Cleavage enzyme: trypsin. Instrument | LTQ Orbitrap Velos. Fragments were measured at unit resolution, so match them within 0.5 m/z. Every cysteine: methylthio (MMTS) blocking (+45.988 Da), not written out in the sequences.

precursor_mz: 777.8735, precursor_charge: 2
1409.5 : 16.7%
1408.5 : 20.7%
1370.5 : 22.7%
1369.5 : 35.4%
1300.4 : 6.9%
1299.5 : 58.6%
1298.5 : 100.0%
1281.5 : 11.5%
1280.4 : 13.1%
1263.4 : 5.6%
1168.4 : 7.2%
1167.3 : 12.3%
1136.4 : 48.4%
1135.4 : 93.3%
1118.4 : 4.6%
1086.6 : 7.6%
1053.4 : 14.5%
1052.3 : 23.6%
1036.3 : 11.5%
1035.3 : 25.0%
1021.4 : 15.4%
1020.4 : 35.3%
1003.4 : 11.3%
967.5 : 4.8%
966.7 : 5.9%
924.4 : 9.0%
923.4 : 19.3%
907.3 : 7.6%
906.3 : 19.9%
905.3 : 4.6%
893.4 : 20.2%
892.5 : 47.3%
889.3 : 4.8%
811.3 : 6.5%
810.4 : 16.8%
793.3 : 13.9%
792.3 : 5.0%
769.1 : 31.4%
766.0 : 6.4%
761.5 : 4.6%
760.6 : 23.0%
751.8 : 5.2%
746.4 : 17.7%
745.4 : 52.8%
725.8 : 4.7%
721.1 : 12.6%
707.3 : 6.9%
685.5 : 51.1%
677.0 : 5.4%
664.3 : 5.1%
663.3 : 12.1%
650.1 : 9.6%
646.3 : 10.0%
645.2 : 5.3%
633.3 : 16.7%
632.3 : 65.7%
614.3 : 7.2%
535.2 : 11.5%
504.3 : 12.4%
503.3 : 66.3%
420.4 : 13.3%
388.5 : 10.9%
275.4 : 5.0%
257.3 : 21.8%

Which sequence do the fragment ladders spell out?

The precursor, m/z 777.8735 with charge state 2+, has neutral mass 1553.732 Da.

y ladder, read from the C-terminal end, beginning with water plus a proton (19.018):
y2 275.4: +256.4 = a mass that would fit K/Q + K/Q
y4 503.3: +227.9 = possibly D + L/I, or E + V, or M + P, or N + N
y5 632.3: +129.0 = E
y6 745.4: +113.1 = L/I
y7 892.5: +147.1 = F
y8 1020.4: +127.9 = K/Q
y9 1135.4: +115.0 = D
y10 1298.5: +163.1 = Y
y11 1369.5: +71.0 = A
Interval from the last y ion to the full peptide (MH+): 185.2 = possibly A + N, or G + K/Q

Take a proton (1.007) as the start and read the b series from the N-terminus:
b? 420.4: +419.4 = a gap that this step does not resolve
b? 535.2: +114.8 = D
b? 663.3: +128.1 = K/Q
b? 810.4: +147.1 = F
b? 923.4: +113.0 = L/I
b? 1052.3: +128.9 = E
b? 1167.3: +115.0 = D
b? 1280.4: +113.1 = L/I
b? 1408.5: +128.1 = K/Q
The gap from the last b ion to the whole peptide (MH+, less water) is 128.2, which corresponds to K/Q

Putting the steps together: [185.2 Da]AYD(K/Q)FLEDL(K/Q)(K/Q). This is not a full sequence. Any L could be I.

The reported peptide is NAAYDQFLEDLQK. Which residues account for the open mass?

The gap of 185.2 is NA, calculated 185.080.
Peptide mass: 1553.736 Da (calculated).

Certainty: 99%
Annotation:
| m/z | ion |
|---|---|
| 257.3 | b3 or y2-H2O |
| 275.4 | y2 |
| 420.4 | b4 |
| 503.3 | y4 |
| 504.3 | y4 isotope |
| 535.2 | b5 |
| 614.3 | y5-H2O |
| 632.3 | y5 |
| 633.3 | y5 isotope |
| 645.2 | b6-H2O |
| 646.3 | b6-NH3 |
| 650.1 | y10++ |
| 663.3 | b6 |
| 664.3 | b6 isotope |
| 685.5 | y11++ |
| 721.1 | y12++ |
| 745.4 | y6 |
| 746.4 | y6 isotope |
| 769.1 | p-H2O++ |
| 792.3 | b7-H2O |
| 793.3 | b7-NH3 |
| 810.4 | b7 |
| 811.3 | b7 isotope |
| 892.5 | y7 |
| 893.4 | y7 isotope |
| 905.3 | b8-H2O |
| 906.3 | b8-NH3 |
| 907.3 | b8-NH3 isotope |
| 923.4 | b8 |
| 924.4 | b8 isotope |
| 1003.4 | y8-NH3 |
| 1020.4 | y8 |
| 1021.4 | y8 isotope |
| 1035.3 | b9-NH3 |
| 1036.3 | b9-NH3 isotope |
| 1052.3 | b9 |
| 1053.4 | b9 isotope |
| 1118.4 | y9-NH3 |
| 1135.4 | y9 |
| 1136.4 | y9 isotope |
| 1167.3 | b10 |
| 1168.4 | b10 isotope |
| 1263.4 | b11-NH3 |
| 1280.4 | b11 |
| 1281.5 | b11 isotope |
| 1298.5 | y10 |
| 1299.5 | y10 isotope |
| 1369.5 | y11 |
| 1370.5 | y11 isotope |
| 1408.5 | b12 |
| 1409.5 | b12 isotope |